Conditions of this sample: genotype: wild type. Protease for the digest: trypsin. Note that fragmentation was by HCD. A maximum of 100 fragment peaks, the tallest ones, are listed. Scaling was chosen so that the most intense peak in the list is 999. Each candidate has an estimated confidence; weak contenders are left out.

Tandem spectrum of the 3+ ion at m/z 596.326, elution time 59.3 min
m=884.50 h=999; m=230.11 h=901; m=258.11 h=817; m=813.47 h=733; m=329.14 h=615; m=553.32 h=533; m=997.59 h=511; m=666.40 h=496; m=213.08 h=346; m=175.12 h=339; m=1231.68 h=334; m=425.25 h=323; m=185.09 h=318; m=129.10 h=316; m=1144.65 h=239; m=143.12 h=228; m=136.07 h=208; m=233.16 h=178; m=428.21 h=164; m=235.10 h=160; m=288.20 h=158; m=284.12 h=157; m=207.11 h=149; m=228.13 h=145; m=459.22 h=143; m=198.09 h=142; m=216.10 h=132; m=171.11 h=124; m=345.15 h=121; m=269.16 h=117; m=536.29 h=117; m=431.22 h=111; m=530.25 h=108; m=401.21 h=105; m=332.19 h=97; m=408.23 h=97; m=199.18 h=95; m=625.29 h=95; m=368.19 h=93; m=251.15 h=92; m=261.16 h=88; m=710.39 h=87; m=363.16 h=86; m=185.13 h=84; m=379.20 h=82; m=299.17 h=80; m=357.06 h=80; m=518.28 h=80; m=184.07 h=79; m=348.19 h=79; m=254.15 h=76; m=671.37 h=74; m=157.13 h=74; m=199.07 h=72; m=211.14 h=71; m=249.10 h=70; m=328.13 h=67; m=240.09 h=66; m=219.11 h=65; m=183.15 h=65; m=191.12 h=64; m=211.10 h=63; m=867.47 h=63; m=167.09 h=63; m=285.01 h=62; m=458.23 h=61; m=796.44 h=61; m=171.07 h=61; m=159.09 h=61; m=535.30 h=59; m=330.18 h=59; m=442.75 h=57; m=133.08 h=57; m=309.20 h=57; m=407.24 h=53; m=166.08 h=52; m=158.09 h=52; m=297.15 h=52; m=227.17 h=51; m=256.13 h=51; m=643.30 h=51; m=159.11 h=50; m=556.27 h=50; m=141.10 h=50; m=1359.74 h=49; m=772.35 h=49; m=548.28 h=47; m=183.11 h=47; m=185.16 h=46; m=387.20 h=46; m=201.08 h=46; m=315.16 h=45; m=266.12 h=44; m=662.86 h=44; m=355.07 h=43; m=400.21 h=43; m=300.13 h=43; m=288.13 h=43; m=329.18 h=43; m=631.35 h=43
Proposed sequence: [+57.0215]-AEAVQSFLAFIQHLR, 0.75; or other, 0.25
Precursor neutral mass: 1785.956 Da
Annotation:
int AV-CO: 143.12
int LA-CO: 157.13
y1-NH3: 158.09
int AV: 171.11
y1: 175.12
int LA: 185.13
int AF-CO: 191.12
int QS-H2O: 198.09
int EA: 201.08
int SF-CO: 207.11
int QS: 216.10
int AF: 219.11
int VQ: 228.13
a2: 230.11
int FL-CO: 233.16
int SF: 235.10
b2-H2O: 240.09
int HL: 251.15
b2: 258.11
int FL: 261.16
int QH: 266.12
y2: 288.20
int VQS-H2O: 297.15
int AVQ: 299.17
int VQS: 315.16
b3: 329.14
int SFL-H2O: 330.18
int FLA: 332.19
int QSF-H2O: 345.15
int SFL: 348.19
int QSF: 363.16
int IQH: 379.20
a4: 400.21
y6^2: 407.24
y3-NH3: 408.23
y3: 425.25
b4: 428.21
y7^2: 442.75
y4-H2O: 535.30
y4-NH3: 536.29
y4: 553.32
b5: 556.27
b6-H2O: 625.29
b6: 643.30
y5: 666.40
y11-H2O^2: 671.37
b7-H2O: 772.35
y6-NH3: 796.44
y6: 813.47
y7-NH3: 867.47
y7: 884.50
y8: 997.59
y9: 1144.65
y10: 1231.68
y11: 1359.74